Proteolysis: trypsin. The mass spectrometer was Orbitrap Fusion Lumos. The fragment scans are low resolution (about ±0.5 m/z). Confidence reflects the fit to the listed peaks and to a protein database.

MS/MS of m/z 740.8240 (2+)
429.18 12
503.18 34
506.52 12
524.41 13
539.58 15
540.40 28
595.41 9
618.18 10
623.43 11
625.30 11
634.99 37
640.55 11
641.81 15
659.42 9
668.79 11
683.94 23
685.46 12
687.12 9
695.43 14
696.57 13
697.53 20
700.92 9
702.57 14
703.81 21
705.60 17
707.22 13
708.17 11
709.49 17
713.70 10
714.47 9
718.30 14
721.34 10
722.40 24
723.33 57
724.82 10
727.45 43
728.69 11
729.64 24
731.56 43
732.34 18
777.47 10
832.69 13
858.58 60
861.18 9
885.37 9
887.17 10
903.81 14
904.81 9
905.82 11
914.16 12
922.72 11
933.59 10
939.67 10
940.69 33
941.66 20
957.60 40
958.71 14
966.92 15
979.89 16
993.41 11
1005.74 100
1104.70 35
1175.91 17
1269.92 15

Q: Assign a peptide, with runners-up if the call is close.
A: TGFAFVYM[+15.9949]EDER (0.99)

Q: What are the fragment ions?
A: 506.52: b5-18; 524.41: b5; 623.43: b6; 695.43: y5; 731.56: precursor-18^2; 858.58: y6; 933.59: b8; 957.60: y7; 958.71: y7 M+1; 1104.70: y8